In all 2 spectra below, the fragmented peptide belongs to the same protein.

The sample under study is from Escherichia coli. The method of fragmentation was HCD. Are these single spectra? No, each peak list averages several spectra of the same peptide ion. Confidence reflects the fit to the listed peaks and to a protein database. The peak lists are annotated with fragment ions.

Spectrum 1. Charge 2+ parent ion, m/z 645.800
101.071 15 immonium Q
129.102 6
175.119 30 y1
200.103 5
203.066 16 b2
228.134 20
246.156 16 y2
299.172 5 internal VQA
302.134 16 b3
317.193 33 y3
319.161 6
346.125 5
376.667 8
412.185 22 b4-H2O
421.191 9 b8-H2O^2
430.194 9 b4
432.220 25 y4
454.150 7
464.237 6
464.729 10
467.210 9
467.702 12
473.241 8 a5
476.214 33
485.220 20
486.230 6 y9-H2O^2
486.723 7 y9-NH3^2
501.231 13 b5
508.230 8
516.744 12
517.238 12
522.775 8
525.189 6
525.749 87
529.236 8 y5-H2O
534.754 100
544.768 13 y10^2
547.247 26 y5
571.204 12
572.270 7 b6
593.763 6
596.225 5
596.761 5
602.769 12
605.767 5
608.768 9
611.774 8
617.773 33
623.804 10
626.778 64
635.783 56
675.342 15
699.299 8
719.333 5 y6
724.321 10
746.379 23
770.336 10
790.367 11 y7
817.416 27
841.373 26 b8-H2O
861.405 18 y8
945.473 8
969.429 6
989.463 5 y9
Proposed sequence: SDVQAAK[Carboxy]DDAAR
Probability correct: 99%
Competing matches: nothing close

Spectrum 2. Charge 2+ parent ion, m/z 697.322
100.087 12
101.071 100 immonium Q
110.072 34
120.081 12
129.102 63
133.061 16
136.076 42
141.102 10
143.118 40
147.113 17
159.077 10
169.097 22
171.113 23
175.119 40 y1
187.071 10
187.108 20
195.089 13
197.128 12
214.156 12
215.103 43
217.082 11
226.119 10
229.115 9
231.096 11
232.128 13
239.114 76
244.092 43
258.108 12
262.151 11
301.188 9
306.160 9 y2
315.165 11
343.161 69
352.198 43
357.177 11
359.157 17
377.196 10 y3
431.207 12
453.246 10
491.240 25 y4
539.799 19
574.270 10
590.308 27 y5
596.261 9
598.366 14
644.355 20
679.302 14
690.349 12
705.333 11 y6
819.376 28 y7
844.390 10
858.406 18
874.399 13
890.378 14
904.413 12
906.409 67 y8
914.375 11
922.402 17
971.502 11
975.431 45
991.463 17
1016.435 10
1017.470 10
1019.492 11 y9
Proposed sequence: V[Dioxidation]DQLSNDVNAMR
Probability correct: 99%
Competing matches: nothing close

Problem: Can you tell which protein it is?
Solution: Major outer membrane lipoprotein Lpp (lpp, P69776).

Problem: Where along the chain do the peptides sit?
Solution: VDQLSNDVNAMR (41-52), SDVQAAKDDAAR (53-64).

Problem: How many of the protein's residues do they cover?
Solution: Residue count: 24 covered of 78 total (31%).